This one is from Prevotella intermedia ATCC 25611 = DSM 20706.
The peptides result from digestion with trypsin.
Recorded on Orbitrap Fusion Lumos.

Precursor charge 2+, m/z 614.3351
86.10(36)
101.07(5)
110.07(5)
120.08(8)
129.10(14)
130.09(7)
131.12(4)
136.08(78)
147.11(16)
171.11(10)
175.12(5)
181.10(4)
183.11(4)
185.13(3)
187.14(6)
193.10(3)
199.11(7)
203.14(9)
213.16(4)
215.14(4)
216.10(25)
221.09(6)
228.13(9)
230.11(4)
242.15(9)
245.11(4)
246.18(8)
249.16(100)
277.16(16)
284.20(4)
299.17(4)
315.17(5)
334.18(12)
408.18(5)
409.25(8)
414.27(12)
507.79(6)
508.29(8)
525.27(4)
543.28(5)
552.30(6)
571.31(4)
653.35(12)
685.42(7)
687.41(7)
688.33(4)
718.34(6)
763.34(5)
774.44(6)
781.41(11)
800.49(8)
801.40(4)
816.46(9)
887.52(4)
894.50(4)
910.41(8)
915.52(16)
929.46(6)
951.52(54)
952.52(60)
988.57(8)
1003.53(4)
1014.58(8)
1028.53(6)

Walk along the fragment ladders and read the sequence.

The 2+ precursor at m/z 614.3351 corresponds to a neutral mass of 1226.656 Da.

With water plus a proton (19.018) as the starting point, the y ladder from the C-terminus reads:
y1 147.11: +128.09 = K
y2 246.18: +99.07 = V
y3 409.25: +163.07 = Y
y4 552.30: +143.05 = E(+14.02)
y5 653.35: +101.05 = T
y6 781.41: +128.06 = Q
y7 894.50: +113.09 = L/I
y8 951.52: +57.02 = G
Delta mass, final y ion to intact peptide (MH+): 276.14 = tentatively L/I + Y, order unknown

Reading the b ions from the N-terminus, with a proton (1.007) as the start:
b2 277.16: +276.15 = tentatively L/I + Y, order unknown
b3 334.18: +57.02 = G

These singly charged ions give only part of the sequence: [276.15]GLQTE[Methyl]YVK. Mass does not tell L from I, so L stands for either.

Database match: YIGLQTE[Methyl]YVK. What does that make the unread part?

Gap 276.15 -> YI (276.147)
Peptide mass: 1226.655 Da (calculated).

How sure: probable, 90%
What each peak is:
a2 249.16
Y immonium 136.08
y8 iso1 952.52
y8 951.52
L/I immonium 86.10
y1 147.11
b2 277.16
y1-H2O 129.10
y5 653.35
b3 334.18
y6 781.41
int IG 171.11
int LQ 242.15
y3 409.25
y2 246.18
y1-NH3 130.09
y4 552.30
Q immonium 101.07
int TE[Methyl]Y 408.18
int IGL 284.20
int GLQ 299.17
y7 894.50
int QT 230.11
int TE[Methyl] 245.11